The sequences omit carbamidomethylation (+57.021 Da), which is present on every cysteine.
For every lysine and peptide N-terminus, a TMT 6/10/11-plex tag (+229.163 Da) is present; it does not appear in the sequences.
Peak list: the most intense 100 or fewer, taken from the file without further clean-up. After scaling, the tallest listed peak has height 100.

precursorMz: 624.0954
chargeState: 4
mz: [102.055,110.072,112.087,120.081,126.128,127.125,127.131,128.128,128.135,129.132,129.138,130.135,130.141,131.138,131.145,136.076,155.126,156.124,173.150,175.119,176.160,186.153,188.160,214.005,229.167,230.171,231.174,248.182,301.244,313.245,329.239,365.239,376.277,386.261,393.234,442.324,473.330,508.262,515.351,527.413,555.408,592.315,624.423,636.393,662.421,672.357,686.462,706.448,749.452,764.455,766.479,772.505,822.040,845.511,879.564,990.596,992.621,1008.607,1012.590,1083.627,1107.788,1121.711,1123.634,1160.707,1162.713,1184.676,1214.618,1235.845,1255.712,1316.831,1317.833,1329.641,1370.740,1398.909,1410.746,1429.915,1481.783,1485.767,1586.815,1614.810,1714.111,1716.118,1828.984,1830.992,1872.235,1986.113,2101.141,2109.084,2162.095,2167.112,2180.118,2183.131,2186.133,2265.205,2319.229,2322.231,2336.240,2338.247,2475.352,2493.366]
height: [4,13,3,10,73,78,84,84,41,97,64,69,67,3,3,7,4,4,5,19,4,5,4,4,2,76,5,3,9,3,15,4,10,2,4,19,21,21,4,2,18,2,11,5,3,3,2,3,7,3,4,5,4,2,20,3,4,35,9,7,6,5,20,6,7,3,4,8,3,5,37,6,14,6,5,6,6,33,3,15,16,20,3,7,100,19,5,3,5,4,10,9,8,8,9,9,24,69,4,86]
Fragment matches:
ion	m/z
y1	175.119
y4	766.479
y5	879.564
y6	1008.607
y7	1123.634
y10	1410.746
y11	1481.783
y13	1986.113
y14	2101.141
b1	393.234
b2	508.262
b4	1012.590
b5	1083.627
b6	1184.676
b7	1255.712
b8	1370.740
b9	1485.767
b10	1614.810
y2-NH3	515.351
y3-NH3	662.421
y4-NH3	749.452
y6-H2O	990.596
a1	365.239
a10	1586.815
prec	2493.366
imm. E	102.055
imm. R-NH3	112.087
imm. F	120.081
imm. Y	136.076
tag ion	230.171
tag reporter	126.128
tag reporter	127.125
tag reporter	127.131
tag reporter	128.128
tag reporter	128.135
tag reporter	129.132
tag reporter	129.138
tag reporter	130.135
tag reporter	130.141
tag reporter	131.138
tag reporter	131.145
tag ion M+1	231.174
Rank 1: YDFKATADDELSFKR (prob. 0.99)
Calculated monoisotopic mass: 2492.3520 Da | Mass error: +0.2 ppm | Cleavages seen: 11 of 14 | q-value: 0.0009 | Protein match: Growth factor receptor-bound protein 2 (GRB2, P62993) | Precursor neutral mass: 2492.352 Da | Order taken from the database: F3-K4, S12-K14

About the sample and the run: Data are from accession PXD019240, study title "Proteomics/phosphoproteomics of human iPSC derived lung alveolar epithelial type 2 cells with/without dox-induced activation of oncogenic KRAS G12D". Source organism: Homo sapiens. Conditions of this sample: strain: iPSC line with NKX2-1 GFP and SFTPC tdTomato reporters; material: iPSC-derived alveolar epithelial type 2 cells; genotype: doxycycline-inducible KRAS G12D in AAVS1; extract: whole proteome; tmt mix: doxycycline vs vehicle. Digestion was done with trypsin. Instrument of acquisition: Q Exactive HF-X. The peak lists were processed by MaxQuant, which moves fragments of known charge to their 1+ m/z.